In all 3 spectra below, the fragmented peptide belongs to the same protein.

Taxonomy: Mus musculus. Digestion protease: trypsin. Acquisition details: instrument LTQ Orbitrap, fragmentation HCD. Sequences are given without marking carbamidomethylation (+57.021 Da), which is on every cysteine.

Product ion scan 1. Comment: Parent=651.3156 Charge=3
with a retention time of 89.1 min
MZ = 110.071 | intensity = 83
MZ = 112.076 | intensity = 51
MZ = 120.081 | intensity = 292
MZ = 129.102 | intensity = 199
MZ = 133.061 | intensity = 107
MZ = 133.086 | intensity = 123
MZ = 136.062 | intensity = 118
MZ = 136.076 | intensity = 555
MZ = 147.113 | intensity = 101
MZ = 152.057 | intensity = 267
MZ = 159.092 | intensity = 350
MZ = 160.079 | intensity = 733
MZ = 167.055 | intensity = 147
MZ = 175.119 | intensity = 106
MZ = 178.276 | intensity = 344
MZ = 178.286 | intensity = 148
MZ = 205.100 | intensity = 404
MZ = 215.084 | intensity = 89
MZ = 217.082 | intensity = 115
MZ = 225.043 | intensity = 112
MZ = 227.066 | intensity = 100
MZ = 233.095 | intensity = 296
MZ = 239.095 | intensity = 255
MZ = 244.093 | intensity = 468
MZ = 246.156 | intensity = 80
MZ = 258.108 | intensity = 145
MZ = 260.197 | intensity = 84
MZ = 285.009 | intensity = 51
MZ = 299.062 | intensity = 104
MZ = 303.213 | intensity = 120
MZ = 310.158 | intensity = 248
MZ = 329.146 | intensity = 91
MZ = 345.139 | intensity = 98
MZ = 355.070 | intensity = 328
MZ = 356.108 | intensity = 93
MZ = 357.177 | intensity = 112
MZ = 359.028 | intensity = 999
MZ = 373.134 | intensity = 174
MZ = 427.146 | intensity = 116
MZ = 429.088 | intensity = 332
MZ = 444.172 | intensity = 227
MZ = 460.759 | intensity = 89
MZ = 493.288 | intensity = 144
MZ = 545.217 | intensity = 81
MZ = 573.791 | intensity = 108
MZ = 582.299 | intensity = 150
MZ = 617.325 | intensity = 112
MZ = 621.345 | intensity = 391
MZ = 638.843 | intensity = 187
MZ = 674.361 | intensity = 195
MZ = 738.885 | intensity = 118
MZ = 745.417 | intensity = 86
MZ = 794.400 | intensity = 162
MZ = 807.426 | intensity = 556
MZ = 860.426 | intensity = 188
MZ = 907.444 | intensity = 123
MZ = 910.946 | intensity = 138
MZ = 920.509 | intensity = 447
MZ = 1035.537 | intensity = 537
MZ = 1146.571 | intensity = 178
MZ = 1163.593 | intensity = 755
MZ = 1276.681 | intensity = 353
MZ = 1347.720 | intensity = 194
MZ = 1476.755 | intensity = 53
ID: MTDQEAIQDLWQW[+3.9949]RK
Match confidence: highly likely
Next best: -
Ions assigned: 1163.593 [y8]; 807.426 [y5]; 1035.537 [y7]; 244.093 [int DQ]; 920.509 [y6]; 205.100 [a2]; 621.345 [y4]; 1276.681 [y9]; 159.092 [Imm-W]; 233.095 [b2]; 444.172 [int DQEA]; 129.102 [y1-18]; 674.361 [y10^2]; 1347.720 [y10]; 860.426 [y13^2]; 638.843 [y9^2]; 1146.571 [y8-17]; 373.134 [int DQE]; 794.400 [y12-17^2]; 582.299 [y8^2]; 258.108 [int QE]; 493.288 [y3]; 910.946 [y14^2]; 303.213 [y2]; 738.885 [y11^2]; 217.082 [int TD]; 357.177 [int IQD]; 573.791 [y8-17^2]; 147.113 [y1]; 345.139 [int TDQ]; 329.146 [int QEA]; 215.084 [b2-18]; 460.759 [y6^2]; 1476.755 [y11]

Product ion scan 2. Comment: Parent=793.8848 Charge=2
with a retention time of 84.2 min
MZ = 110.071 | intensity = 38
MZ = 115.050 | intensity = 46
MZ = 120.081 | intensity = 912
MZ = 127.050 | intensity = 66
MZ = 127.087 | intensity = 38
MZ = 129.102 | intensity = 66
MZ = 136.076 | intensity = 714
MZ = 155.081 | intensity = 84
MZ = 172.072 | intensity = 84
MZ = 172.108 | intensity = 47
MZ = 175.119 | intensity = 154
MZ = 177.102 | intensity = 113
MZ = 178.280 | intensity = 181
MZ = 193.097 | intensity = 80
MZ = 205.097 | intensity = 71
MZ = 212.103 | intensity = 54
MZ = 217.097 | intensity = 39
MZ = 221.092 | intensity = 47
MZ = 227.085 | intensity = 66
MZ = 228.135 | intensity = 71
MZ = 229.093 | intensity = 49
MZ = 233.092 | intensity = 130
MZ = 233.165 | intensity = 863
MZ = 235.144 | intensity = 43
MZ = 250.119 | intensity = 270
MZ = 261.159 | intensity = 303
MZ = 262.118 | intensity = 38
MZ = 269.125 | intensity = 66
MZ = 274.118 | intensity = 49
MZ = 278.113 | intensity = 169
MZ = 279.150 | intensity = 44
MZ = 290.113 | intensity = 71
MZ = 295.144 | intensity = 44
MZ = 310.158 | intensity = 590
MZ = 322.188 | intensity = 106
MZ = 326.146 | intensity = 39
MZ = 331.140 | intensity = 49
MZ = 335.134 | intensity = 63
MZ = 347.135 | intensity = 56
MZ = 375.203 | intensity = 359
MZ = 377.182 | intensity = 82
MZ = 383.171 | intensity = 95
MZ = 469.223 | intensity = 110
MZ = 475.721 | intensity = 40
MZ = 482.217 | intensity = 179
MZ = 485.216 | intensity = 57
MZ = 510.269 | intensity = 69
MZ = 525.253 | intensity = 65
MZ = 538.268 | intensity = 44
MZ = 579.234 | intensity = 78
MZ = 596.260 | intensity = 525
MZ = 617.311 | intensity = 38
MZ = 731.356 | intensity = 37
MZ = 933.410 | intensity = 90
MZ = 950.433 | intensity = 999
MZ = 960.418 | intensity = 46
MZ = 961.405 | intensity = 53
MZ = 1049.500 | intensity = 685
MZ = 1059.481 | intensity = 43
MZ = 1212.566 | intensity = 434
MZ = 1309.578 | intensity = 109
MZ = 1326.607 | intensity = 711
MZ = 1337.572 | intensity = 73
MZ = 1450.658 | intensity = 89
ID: FINYVK[+226.0776]NCFR
Match confidence: highly likely
Next best: -
Ions assigned: 950.433 [y5]; 120.081 [Imm-F]; 233.165 [a2]; 136.076 [Imm-Y]; 1326.607 [y8]; 1049.500 [y6]; 596.260 [y4]; 1212.566 [y7]; 375.203 [b3]; 261.159 [b2]; 250.119 [int NY-28]; 482.217 [y3]; 278.113 [int NY]; 175.119 [y1]; 469.223 [int K[+226.0776]N]; 1309.578 [y8-17]; 322.188 [y2]; 933.410 [y5-17]; 377.182 [int NYV]; 579.234 [y4-17]; 228.135 [int IN]; 510.269 [a4]; 525.253 [y6^2]; 538.268 [b4]; 475.721 [y5^2]; 617.311 [int YVK[+226.0776]]; 731.356 [int NYVK[+226.0776]]

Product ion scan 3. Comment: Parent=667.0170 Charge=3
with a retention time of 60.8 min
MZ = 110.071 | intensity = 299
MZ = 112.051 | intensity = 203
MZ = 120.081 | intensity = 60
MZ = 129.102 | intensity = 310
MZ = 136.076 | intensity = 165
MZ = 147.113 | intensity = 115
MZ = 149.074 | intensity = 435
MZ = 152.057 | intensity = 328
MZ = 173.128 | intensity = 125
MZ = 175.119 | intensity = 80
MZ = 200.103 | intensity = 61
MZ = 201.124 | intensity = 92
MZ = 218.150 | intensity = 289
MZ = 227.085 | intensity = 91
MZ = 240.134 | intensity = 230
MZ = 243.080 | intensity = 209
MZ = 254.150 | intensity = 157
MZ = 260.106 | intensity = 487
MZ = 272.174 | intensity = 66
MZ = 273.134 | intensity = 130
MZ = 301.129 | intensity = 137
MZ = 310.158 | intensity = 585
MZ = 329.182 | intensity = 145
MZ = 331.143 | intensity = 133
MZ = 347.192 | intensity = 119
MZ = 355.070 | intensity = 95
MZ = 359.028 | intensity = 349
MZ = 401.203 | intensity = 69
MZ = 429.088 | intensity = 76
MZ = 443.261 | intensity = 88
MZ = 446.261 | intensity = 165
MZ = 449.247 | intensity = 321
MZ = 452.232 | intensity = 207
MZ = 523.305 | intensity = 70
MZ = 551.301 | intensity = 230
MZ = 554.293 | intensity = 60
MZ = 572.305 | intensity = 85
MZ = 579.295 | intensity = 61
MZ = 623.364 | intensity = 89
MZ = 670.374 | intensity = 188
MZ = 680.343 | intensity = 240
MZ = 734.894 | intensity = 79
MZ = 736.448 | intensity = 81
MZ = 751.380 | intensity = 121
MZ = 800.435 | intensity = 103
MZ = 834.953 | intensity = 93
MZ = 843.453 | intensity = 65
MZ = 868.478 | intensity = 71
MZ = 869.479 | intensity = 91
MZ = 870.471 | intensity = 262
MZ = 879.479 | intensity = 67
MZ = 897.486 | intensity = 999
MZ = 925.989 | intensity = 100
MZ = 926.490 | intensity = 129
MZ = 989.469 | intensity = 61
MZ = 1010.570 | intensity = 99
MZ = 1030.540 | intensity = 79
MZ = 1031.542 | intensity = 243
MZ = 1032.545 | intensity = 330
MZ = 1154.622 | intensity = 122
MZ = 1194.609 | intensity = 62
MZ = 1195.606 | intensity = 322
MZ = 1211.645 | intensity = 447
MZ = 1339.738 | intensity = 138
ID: MQASIEKGGSLPK[+226.0776]VEAK
Match confidence: highly likely
Next best: -
Ions assigned: 897.486 [y6]; 260.106 [b2]; 1211.645 [y10]; 449.247 [y6^2]; 129.102 [y1-18]; 218.150 [y2]; 870.471 [y15^2]; 680.343 [int PK[+226.0776]VE]; 551.301 [int PK[+226.0776]V]; 243.080 [b2-17]; 452.232 [int PK[+226.0776]]; 670.374 [y11^2]; 446.261 [y4]; 329.182 [y3-18]; 1339.738 [y11]; 331.143 [b3]; 926.490 [y16-17^2+i]; 1154.622 [y9]; 751.380 [int PK[+226.0776]VEA]; 347.192 [y3]; 147.113 [y1]; 800.435 [y5]; 925.989 [y16-17^2]; 1010.570 [y7]; 834.953 [y14^2]; 201.124 [y2-17]; 734.894 [y12^2]; 401.203 [int ASIE]; 879.479 [y6-18]; 1194.609 [y10-17]; 200.103 [int QA]; 989.469 [b10]

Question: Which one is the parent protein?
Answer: Nucleophosmin (Npm1, Q61937).

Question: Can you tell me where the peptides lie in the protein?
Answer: MQASIEKGGSLPKVEAK (249-265), FINYVKNCFR (266-275), MTDQEAIQDLWQWRK (276-290).

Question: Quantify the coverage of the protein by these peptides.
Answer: The peptides include 42 of the 292 residues of the protein (14%).